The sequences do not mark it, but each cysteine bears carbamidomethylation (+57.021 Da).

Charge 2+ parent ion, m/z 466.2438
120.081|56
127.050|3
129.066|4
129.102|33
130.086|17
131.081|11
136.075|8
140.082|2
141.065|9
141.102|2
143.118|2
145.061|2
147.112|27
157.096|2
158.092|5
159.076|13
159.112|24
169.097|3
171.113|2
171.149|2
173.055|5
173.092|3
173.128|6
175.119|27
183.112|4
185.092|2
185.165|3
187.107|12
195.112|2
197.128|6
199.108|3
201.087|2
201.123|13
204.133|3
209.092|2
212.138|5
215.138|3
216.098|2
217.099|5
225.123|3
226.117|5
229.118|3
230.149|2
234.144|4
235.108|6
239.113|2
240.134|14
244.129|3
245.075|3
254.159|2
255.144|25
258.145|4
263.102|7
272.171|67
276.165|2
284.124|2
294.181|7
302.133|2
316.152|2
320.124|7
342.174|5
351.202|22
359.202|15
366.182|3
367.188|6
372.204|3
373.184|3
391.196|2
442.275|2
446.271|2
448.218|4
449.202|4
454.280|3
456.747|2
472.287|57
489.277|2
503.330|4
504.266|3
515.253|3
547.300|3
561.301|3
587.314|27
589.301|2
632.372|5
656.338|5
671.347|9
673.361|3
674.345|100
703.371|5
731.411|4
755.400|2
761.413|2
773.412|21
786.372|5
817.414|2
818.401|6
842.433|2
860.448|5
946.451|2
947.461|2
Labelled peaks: 131.081 a2; 141.065 b2-H2O; 157.096 internal-SP-CO; 158.092 y1-NH3; 159.076 b2; 159.112 internal-SV-CO; 169.097 internal-SV-H2O; 173.128 internal-LS-CO; 175.119 y1; 183.112 internal-LS-H2O; 185.092 internal-SP; 187.107 internal-SV; 201.123 internal-LS; 229.118 internal-DL; 230.149 a3; 240.134 b3-H2O; 254.159 y2-H2O; 255.144 y2-NH3; 258.145 b3; 272.171 y2; 284.124 internal-VSD-H2O; 302.133 internal-VSD; 316.152 internal-SDL; 342.174 y3-NH3; 359.202 y3; 454.280 y4-H2O; 472.287 y4; 587.314 y5; 656.338 y6-H2O; 674.345 y6; 755.400 y7-H2O; 773.412 y7; 842.433 y8-H2O; 860.448 y8
Rank 1: ASVSDLSPR [99%]
Formula: C38H66N12O15
Precursor mass error: -4.3 ppm
Matched intensity: 57%
Bond coverage: 8 of 8
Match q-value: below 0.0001
From protein: Thyroid hormone receptor-associated protein 3 (Thrap3, Q569Z6)
Order not shown by the fragments: none
Looks chimeric with: FDGVQDPR, charge 2, m/z 467.22; its peaks: 263.102 b2; 320.124 b3; 515.253 y4; 671.347 y6; 786.372 y7

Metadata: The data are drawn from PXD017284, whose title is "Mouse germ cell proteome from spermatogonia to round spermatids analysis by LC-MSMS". The sample material stems from Mus musculus. Experimental condition: material: male germ cells; time: round spermatids; fraction: fraction 1. Peptides were produced with trypsin as the protease. Spectra were acquired by HCD fragmentation; the instrument was Q Exactive HF.